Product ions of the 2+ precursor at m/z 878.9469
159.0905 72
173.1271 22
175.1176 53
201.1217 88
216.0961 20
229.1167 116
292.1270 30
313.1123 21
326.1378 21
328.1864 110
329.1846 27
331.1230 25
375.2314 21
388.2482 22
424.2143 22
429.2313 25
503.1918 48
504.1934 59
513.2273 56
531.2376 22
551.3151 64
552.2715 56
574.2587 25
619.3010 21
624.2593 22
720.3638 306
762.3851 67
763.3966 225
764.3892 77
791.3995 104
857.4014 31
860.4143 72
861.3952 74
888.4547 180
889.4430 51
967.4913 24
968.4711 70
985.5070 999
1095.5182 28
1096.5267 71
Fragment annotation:
m/z 985.5070: y(10)
m/z 720.3638: y(7)
m/z 888.4547: y(9)
m/z 229.1167: internal LD
m/z 791.3995: y(8)
m/z 201.1217: b(2)
m/z 1096.5267: y(11)-17
m/z 968.4711: y(10)-17
m/z 552.2715: y(5)
m/z 574.2587: internal PAGANY
m/z 331.1230: internal DNT
m/z 429.2313: b(4)
m/z 424.2143: y(3)
m/z 173.1271: a(2)
m/z 313.1123: internal DNT-18
m/z 216.0961: internal NT
Best candidate: LSLDNTQPPAPAGANYK, 99%
Mods: none | Formula: C77H121N21O26 | Precursor mass error: +0.0 ppm | Matched intensity: 62% | Bonds covered: 8 of 16 | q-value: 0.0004 | Organism: Mytilus edulis

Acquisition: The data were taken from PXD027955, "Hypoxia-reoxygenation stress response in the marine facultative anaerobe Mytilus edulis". Derived from Mytilus edulis. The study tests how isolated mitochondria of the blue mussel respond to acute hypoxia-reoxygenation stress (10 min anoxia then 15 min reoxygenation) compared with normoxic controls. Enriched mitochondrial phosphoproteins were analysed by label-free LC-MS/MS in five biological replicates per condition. The sample: material: digestive gland mitochondria; extract: phosphoprotein enrichment; treatment: normoxic control. Peptides were produced with trypsin as the protease. Source instrument: Q Exactive.